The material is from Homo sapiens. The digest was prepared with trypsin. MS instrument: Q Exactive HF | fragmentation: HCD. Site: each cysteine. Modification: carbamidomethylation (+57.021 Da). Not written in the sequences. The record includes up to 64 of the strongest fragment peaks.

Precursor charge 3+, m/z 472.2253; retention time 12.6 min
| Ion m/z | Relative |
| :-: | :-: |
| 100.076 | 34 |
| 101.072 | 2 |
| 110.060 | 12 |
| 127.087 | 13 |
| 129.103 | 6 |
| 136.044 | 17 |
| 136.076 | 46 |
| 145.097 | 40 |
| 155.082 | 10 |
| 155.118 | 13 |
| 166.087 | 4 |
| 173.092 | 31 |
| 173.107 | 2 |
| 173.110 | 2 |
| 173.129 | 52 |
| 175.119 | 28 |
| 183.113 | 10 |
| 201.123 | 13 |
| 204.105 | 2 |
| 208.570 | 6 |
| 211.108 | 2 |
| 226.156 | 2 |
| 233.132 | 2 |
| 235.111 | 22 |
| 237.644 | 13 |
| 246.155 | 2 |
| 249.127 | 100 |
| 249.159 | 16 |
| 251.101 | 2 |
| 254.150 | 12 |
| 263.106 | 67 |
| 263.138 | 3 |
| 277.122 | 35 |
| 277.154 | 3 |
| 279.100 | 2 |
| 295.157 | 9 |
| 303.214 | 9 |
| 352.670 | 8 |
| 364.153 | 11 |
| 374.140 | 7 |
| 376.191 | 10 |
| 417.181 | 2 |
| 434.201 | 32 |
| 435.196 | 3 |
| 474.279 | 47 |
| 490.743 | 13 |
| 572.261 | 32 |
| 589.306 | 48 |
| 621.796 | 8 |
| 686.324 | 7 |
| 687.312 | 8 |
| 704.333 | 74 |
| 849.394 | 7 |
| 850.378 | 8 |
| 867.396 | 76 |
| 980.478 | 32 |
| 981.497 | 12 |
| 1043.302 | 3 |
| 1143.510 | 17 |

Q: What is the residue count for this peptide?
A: A total of 12 residues.

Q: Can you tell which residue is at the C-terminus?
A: R, that is, arginine.

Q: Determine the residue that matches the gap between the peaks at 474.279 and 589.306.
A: The distance between the peaks is 115.027, which fits the residue mass of aspartate (D), 115.027.

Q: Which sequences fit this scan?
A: ATVM[+31.9898]LYDDGNKR 0.90

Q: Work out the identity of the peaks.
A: {"175.119": "y1", "303.214": "y2", "474.279": "y4", "237.644": "y4^2", "589.306": "y5", "295.157": "y5^2", "704.333": "y6", "352.670": "y6^2", "867.396": "y7", "434.201": "y7^2", "980.478": "y8", "490.743": "y8^2", "1143.510": "y9", "572.261": "y9^2", "621.796": "y10^2", "173.092": "b2", "435.196": "b4", "686.324": "y6-H2O", "687.312": "y6-NH3", "849.394": "y7-H2O", "850.378": "y7-NH3", "155.082": "b2-H2O", "254.150": "b3-H2O", "417.181": "b4-H2O", "145.097": "a2", "173.129": "int(TV-CO)", "183.113": "int(TV-H2O)", "201.123": "int(TV)", "235.111": "int(VM[+31.9898]-CO)", "249.127": "int(M[+31.9898]L-CO)", "249.159": "int(LY-CO)", "251.101": "int(YD-CO)", "263.106": "int(VM[+31.9898])", "277.122": "int(M[+31.9898]L)", "277.154": "int(LY)", "279.100": "int(YD)", "364.153": "int(TVM[+31.9898])", "376.191": "int(VM[+31.9898]L)", "136.076": "Y immonium"}

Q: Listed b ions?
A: b2 and b4.